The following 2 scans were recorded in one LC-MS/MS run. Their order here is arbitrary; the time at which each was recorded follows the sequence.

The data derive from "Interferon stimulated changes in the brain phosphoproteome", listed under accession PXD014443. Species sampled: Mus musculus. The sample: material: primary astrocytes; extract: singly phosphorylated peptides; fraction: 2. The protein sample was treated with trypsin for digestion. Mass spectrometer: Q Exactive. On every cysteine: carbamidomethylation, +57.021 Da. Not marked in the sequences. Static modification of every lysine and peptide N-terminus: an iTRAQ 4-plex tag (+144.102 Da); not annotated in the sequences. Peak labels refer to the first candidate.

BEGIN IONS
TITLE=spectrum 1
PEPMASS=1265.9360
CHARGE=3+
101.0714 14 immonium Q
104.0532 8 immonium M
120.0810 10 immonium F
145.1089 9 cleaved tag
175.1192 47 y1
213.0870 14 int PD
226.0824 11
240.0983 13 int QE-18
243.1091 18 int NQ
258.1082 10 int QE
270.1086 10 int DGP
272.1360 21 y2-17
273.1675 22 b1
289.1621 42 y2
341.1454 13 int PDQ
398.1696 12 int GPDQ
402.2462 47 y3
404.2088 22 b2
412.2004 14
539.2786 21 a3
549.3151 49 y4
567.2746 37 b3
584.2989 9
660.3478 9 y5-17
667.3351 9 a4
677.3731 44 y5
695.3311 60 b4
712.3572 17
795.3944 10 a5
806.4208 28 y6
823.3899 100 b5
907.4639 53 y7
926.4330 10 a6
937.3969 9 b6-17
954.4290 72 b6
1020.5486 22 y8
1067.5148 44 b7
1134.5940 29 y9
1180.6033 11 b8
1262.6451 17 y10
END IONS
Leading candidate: QMYQQMLLEGGVNQEDGPDQQQNLTEQFLNR
Confidence in the match: 99%
Eluted at 153.8 min

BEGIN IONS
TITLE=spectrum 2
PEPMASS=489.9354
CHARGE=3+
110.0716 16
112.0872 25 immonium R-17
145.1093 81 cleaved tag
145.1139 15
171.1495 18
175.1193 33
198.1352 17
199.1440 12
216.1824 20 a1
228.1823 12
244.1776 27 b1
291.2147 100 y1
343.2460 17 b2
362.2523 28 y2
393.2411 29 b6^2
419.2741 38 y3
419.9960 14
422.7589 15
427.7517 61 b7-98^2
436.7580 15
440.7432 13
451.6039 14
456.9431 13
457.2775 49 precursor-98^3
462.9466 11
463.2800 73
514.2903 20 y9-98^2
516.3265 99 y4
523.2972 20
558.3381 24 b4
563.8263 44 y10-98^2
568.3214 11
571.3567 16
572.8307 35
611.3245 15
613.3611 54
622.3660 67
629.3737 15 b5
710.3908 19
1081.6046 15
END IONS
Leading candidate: VVTNARS[Phospho]PGAK
Confidence in the match: 99%
Eluted at 46.8 min